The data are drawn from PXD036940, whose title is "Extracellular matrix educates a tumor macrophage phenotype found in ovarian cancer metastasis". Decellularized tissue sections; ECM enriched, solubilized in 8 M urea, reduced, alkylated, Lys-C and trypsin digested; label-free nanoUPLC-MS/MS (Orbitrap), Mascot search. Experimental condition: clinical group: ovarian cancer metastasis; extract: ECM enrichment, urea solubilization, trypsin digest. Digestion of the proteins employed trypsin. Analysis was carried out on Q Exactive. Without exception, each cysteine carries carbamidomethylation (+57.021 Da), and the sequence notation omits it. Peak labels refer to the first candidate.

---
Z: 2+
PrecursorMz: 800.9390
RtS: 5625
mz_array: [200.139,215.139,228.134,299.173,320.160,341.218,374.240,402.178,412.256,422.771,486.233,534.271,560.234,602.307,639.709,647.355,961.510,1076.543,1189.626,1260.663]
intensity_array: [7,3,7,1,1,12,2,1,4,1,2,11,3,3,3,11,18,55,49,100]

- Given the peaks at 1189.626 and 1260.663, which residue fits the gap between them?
  Observed difference: 71.037. Matching residue: alanine (A). Residue mass: 71.037.

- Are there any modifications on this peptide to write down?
  None.

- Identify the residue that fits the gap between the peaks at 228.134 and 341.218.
  Peak-to-peak difference 113.084; matches leucine or isoleucine (L/I), residue mass 113.084.

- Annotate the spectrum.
  - 200.139: a2
- 228.134: b2
- 341.218: b3
- 374.240: y4
- 402.178: internal LCGA
- 412.256: b4
- 534.271: y5
- 647.355: y6
- 961.510: y9
- 1076.543: y10
- 1189.626: y11
- 1260.663: y12

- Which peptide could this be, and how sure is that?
  NLIAIDSQVLCGAVK
Reliability: 99%

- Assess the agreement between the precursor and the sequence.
  The calculated m/z is 800.9400, so the error is -1.2 ppm.